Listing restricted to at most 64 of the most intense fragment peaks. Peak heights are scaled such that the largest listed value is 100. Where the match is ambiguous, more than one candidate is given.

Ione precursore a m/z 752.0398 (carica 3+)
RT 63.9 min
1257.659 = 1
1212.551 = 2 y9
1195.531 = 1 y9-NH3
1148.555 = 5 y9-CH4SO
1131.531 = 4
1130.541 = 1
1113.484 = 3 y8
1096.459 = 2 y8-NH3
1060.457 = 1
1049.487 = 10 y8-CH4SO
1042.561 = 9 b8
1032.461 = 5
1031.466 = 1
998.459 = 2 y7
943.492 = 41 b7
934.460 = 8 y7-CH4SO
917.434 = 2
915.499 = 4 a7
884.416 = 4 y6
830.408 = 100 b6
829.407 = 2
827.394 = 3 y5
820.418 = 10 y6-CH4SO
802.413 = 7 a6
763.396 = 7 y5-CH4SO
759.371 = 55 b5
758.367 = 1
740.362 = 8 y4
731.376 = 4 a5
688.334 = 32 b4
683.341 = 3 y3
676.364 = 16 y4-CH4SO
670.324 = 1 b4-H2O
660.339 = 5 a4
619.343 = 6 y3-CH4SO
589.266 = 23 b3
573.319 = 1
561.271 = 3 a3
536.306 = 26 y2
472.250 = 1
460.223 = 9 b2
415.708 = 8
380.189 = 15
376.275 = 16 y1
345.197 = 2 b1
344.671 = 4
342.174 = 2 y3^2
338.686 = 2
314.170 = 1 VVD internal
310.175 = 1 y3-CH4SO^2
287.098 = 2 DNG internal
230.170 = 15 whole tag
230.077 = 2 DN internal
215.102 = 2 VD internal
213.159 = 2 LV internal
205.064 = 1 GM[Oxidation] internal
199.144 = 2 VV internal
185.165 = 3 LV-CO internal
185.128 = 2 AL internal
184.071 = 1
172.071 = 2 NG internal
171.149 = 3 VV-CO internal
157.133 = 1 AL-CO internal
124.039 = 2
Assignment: [TMT6plex]-DDEVAALVVDNGSGM[Oxidation]C[Carbamidomethyl]K[TMT6plex] [firm, 99%]
Molecular formula: C87[13C]8H158N22[15N]2O34S2
Intensity explained: 90%
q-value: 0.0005
Neutral mass: 2253.098 Da
Cleavage: one end was not made by the enzyme

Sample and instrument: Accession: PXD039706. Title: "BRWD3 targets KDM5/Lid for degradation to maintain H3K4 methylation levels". Sample species: Drosophila melanogaster. The sample: material: embryos; time: 18-24 h after egg laying; extract: anti-HA immunoprecipitation; mixed conditions: BRWD3-HA IP and Oregon-R control IP, 3 replicates each. Enzymatic digestion was performed using trypsin. Acquisition: HCD on Orbitrap Fusion.